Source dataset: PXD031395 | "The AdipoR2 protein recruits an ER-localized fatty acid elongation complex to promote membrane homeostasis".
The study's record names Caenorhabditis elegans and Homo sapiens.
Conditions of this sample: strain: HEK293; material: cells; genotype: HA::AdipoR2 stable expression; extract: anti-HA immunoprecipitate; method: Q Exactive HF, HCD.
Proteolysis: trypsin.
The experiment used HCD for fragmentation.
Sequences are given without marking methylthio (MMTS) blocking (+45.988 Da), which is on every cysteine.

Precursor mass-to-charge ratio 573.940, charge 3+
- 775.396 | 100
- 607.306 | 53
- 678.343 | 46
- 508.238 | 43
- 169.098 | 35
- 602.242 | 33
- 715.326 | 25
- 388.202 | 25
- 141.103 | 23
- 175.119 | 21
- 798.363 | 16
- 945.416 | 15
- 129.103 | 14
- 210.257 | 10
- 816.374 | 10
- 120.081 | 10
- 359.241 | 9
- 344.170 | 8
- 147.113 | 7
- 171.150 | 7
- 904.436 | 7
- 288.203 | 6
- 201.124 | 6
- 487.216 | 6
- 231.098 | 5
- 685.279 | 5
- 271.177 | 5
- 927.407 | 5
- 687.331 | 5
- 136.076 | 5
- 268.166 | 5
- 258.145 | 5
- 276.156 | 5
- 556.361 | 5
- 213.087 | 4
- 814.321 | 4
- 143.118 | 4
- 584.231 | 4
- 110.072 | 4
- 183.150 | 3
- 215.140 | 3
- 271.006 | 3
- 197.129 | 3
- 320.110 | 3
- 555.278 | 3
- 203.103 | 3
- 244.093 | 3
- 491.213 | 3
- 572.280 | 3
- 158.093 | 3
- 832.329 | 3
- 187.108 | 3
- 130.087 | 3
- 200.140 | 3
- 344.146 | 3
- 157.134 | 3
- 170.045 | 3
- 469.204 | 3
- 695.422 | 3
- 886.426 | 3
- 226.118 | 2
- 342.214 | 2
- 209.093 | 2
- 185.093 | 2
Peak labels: y1 (175.119), y2 (288.203), y3 (359.241), y4 (508.238), y5 (607.306), y6 (678.343), y7 (775.396), y7²⁺ (388.202), y8 (904.436), b3 (244.093), b5 (487.216), b6 (602.242), b7 (715.326), b8 (816.374), b9 (945.416), y1-NH3 (158.093), y2-NH3 (271.177), y3-NH3 (342.214), y4-NH3 (491.213), y8-H2O (886.426), b5-H2O (469.204), b6-H2O (584.231), b8-H2O (798.363), b9-H2O (927.407), a7 (687.331), PA-CO internal (141.103), PA internal (169.098), IT-H2O internal (197.129), TE-CO internal (203.103), TE-H2O internal (213.087), IT internal (215.140), TE internal (231.098), PAV internal (268.166), AVC internal (320.110), DDI internal (344.146)
Proposed sequence: AGDKDDITEPAVCALR
P(correct): 0.99
Calculated monoisotopic mass: 1718.7968 Da; Backbone bonds with an ion: 12 of 15; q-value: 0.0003; Species: Homo sapiens